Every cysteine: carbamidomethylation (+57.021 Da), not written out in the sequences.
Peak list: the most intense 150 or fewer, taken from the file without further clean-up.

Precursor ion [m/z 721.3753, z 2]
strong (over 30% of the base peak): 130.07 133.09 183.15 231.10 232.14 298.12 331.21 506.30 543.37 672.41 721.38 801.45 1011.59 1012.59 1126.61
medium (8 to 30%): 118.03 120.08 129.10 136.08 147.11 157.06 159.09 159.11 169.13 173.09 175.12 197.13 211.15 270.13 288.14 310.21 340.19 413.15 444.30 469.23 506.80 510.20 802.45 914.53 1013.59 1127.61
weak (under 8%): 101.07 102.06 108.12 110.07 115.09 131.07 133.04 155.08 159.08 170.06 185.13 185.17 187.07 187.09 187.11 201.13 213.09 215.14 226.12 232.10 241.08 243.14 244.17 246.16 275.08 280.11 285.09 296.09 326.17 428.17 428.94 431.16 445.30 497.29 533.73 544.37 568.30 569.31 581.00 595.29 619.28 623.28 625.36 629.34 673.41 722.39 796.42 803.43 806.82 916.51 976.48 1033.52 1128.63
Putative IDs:
* EWDPLEEVIVGR (prob. 0.99)
Mods: none
Chemical formula: C65H100N16O21
Calculated monoisotopic mass: 1440.7249 Da
Intensity explained: 59%
Taxon: Homo sapiens
Measured neutral mass: 1440.736 Da
Marked peaks: 1011.59 = y9 | 801.45 = y7 | 506.30 = y9++ | 1012.59 = y9 iso1 | 183.15 = internal-PL-CO | 298.12 = b2-H2O | 672.41 = y6 | 543.37 = y5 | 232.14 = y2 | 1126.61 = y10 | 331.21 = y3 | 444.30 = y4 | 211.15 = internal-PL | 288.14 = a2 | 340.19 = internal-PLE | 914.53 = y8 | 506.80 = y9++ iso1 | 175.12 = y1 | 469.23 = internal-PLEE | 510.20 = b4-H2O | 413.15 = b3-H2O | 1127.61 = y10 iso1 | 159.09 = immonium W | 1013.59 = y9 iso2 | 673.41 = y6 iso1 | 497.29 = y9-H2O++ | 623.28 = b5-H2O | 102.06 = a1 | 213.09 = internal-DP | 544.37 = y5 iso1 | 215.14 = internal-LE-CO | 243.14 = internal-LE | 431.16 = b3 | 568.30 = internal-PLEEV | 445.30 = y4 iso1 | 326.17 = internal-DPL | 569.31 = internal-PLEEV iso1

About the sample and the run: Source organism: Homo sapiens. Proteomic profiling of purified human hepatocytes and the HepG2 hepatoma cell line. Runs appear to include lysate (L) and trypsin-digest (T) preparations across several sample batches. Recorded for this sample: method: Q Exactive, LC-MS/MS. Frag. method: HCD.